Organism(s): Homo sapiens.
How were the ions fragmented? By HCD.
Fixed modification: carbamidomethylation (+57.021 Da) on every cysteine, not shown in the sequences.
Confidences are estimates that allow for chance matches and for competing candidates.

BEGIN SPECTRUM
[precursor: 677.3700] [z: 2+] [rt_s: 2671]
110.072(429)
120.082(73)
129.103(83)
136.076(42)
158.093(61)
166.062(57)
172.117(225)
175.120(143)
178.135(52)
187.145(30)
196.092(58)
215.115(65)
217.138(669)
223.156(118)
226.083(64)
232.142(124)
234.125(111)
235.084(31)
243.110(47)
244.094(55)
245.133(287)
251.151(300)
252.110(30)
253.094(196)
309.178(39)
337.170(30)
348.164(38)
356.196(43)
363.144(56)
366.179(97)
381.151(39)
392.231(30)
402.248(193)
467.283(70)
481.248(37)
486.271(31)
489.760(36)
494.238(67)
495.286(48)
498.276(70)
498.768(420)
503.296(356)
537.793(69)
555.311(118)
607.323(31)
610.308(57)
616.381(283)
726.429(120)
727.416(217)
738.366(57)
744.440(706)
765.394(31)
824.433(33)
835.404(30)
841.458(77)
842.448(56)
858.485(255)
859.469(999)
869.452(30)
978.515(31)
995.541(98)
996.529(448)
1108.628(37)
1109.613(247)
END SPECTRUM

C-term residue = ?
It is arginine (R).

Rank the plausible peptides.
1. MILHN[Deamidated]QITGIGR (prob. 99%)

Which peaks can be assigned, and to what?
[(859.469, "y_8"), (744.440, "y_7"), (217.138, "a_2"), (996.529, "y_9"), (110.072, "Imm-H"), (498.768, "y_9++"), (503.296, "y_5"), (251.151, "LH internal"), (245.133, "b_2"), (616.381, "y_6"), (1109.613, "y_10"), (727.416, "y_7-NH3"), (253.094, "HN[Deamidated] internal"), (402.248, "y_4"), (175.120, "y_1"), (232.142, "y_2"), (726.429, "y_7-H2O"), (223.156, "LH-CO internal"), (555.311, "y_10++"), (366.179, "LHN[Deamidated] internal"), (841.458, "y_8-H2O"), (494.238, "LHN[Deamidated]Q internal"), (215.115, "y_2-NH3"), (158.093, "y_1-NH3"), (610.308, "b_5"), (738.366, "b_6"), (842.448, "y_8-NH3"), (244.094, "N[Deamidated]Q internal"), (489.760, "y_9-H2O++"), (486.271, "y_5-NH3"), (978.515, "y_9-H2O")]